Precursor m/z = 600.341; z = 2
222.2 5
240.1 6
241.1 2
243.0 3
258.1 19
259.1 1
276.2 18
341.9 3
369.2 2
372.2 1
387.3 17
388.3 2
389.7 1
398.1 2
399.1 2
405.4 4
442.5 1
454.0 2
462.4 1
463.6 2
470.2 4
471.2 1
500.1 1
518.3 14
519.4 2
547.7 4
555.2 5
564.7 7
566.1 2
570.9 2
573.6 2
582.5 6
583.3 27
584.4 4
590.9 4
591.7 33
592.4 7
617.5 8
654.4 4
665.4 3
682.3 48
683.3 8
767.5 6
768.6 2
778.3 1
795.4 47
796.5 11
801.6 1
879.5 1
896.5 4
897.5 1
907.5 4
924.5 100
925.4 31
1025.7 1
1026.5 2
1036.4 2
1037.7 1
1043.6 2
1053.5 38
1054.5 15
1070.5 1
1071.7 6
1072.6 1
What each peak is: y2-H2O 258.1, y2 276.2, y3-H2O 387.3, y3-H2O M+1 388.3, b3 399.1, b4 470.2, b4 M+1 471.2, y4 518.3, y4 M+1 519.4, b5 583.3, b5 M+1 584.4, parent-H2O 2+ 591.7, a6 654.4, b6-NH3 665.4, b6 682.3, b6 M+1 683.3, a7 767.5, b7 795.4, b7 M+1 796.5, a8 896.5, b8-NH3 907.5, b8 924.5, b8 M+1 925.4, y9-NH3 1026.5, y9 1043.6, b9 1053.5, b9 M+1 1054.5
Best hit: RQNAIVLEEK - 0.99
Molecular formula: C51H90N16O17; Share of listed intensity explained: 82%; Cleavages seen: 8 of 9; Taxon: Oryza sativa; Residues whose order the peaks leave open: Q2-N3

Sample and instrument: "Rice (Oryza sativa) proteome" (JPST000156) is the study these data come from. The biological material was derived from Oryza sativa. Recorded for this sample: material: undifferentiated cultured cells; extract: tryptic digest; fraction: IEF fraction 4. Digestion: trypsin. The mass spectrometer used for acquisition was LTQ Orbitrap. Expect fragment mass errors of up to 0.5 m/z.